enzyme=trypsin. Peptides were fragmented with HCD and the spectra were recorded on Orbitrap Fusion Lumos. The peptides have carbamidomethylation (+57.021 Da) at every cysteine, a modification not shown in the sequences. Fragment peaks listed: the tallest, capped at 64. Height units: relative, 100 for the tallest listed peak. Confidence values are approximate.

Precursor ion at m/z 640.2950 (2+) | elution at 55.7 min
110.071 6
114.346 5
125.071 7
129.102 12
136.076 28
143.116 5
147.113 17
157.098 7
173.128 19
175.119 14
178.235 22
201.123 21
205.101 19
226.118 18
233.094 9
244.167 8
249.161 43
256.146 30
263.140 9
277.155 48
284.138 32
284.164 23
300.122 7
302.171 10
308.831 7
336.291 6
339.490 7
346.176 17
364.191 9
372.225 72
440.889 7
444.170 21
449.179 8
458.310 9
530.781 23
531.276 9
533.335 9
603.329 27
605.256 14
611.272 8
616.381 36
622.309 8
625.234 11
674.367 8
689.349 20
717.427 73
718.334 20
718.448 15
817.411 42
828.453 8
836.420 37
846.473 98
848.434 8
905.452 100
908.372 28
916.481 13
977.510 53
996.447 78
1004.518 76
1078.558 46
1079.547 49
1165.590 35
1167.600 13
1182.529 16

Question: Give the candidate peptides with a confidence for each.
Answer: PWCFTTDPQK
Est. probability: 99%
Alternative assignments: n/a

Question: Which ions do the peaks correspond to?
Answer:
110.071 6 unknown
114.346 5 unknown
125.071 7 unknown
129.102 12 y(1)-H2O+
136.076 28 unknown
143.116 5 unknown
147.113 17 y(1)+
157.098 7 unknown
173.128 19 unknown
175.119 14 unknown
178.235 22 unknown
201.123 21 unknown
205.101 19 unknown
226.118 18 unknown
233.094 9 unknown
244.167 8 unknown
249.161 43 unknown
256.146 30 a(2)+
263.140 9 unknown
277.155 48 unknown
284.138 32 b(2)+
284.164 23 unknown
300.122 7 unknown
302.171 10 unknown
308.831 7 unknown
336.291 6 unknown
339.490 7 unknown
346.176 17 unknown
364.191 9 unknown
372.225 72 y(3)+
440.889 7 unknown
444.170 21 b(3)+
449.179 8 unknown
458.310 9 unknown
530.781 23 unknown
531.276 9 unknown
533.335 9 unknown
603.329 27 unknown
605.256 14 unknown
611.272 8 unknown
616.381 36 unknown
622.309 8 unknown
625.234 11 unknown
674.367 8 unknown
689.349 20 y(6)+
717.427 73 unknown
718.334 20 unknown
718.448 15 unknown
817.411 42 unknown
828.453 8 unknown
836.420 37 y(7)+
846.473 98 unknown
848.434 8 unknown
905.452 100 unknown
908.372 28 b(7)+
916.481 13 unknown
977.510 53 unknown
996.447 78 y(8)+
1004.518 76 unknown
1078.558 46 unknown
1079.547 49 unknown
1165.590 35 unknown
1167.600 13 unknown
1182.529 16 y(9)+

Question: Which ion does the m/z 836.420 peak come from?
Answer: m/z 836.420: y(7)+, the last 7 residues (FTTDPQK), charge 1+.